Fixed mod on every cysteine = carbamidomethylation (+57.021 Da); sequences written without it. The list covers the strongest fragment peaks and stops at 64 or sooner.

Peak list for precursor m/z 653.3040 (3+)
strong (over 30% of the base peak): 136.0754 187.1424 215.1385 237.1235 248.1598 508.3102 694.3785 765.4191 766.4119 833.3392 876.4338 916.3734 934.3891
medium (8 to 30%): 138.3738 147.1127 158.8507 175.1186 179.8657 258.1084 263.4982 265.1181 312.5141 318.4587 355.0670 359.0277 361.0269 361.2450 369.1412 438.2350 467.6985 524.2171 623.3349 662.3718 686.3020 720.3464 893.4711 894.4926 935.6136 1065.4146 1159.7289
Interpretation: TYGAHSSETMQAADFLTK
Confidence: very strong, 99%
Modified residues: none
Molecular formula: C84H128N22O30S
Precursor error: +0.7 ppm
Matched intensity: 76%
Taxon: Aspergillus brasiliensis
Neutral mass: 1956.890 Da
Stretches of unproven order: T1-Y2, G3-E8
Annotated peaks: 136.0754 Y immonium, 147.1127 y1, 187.1424 internal-LT-CO, 215.1385 internal-LT, 237.1235 a2, 248.1598 y2, 258.1084 internal-AAD, 265.1181 b2, 361.2450 y3, 438.2350 y8-H2O 2+, 467.6985 b9 2+, 508.3102 y4, 524.2171 b10-H2O 2+, 623.3349 y5, 694.3785 y6, 765.4191 y7, 833.3392 b8, 876.4338 y8-NH3, 893.4711 y8, 916.3734 b9-H2O, 934.3891 b9, 1065.4146 b10

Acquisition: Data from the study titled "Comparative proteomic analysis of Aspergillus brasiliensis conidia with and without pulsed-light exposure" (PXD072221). Sample source (organism): Aspergillus brasiliensis CBS 101740. Sample details: strain: CBS 101740; material: conidia; treatment: pulsed light; dose: 1.24 J/cm2. Proteins were digested with trypsin. Note that the instrument was Q Exactive HF.